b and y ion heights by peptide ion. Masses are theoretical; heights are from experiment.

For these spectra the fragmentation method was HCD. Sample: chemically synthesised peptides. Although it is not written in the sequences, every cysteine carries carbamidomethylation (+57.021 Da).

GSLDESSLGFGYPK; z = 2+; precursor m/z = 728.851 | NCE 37
145.061 8 b2
147.113 13 y1
244.166 100 y2
258.145 5 b3
373.172 6 b4
407.229 13 y3
464.250 20 y4
502.214 2 b5
589.246 2 b6
611.319 9 y5
668.340 23 y6
781.424 8 y7
868.456 10 y8
955.488 15 y9
1084.531 7 y10
1199.558 9 y11

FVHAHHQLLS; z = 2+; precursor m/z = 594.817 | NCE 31
110.071 9 imm(H)
247.144 4 b2
365.183 4 b6^2+
384.203 15 b3
429.212 98 b7^2+
455.240 5 b4
460.277 2 y4
471.749 56 y8^2+
485.754 100 b8^2+
521.283 3 y9^2+
542.296 26 b9^2+
592.299 7 b5
597.336 6 y5
729.358 13 b6
734.394 4 y6
805.432 6 y7
857.417 8 b7
942.490 10 y8
970.501 10 b8

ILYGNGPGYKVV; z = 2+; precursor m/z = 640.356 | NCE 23
118.086 3 y1
217.155 13 y2
227.175 61 b2
345.250 10 y3
390.239 9 b3
447.260 1 b4
527.272 47 y10^2+
532.282 5 b10^2+
561.303 4 b5
581.816 27 b11^2+
583.814 13 y11^2+
618.325 4 b6
662.387 10 y6
719.409 12 y7
833.452 6 y8
890.473 38 y9
935.462 8 b9
1053.536 100 y10
1063.557 9 b10
1162.625 3 b11
1166.620 10 y11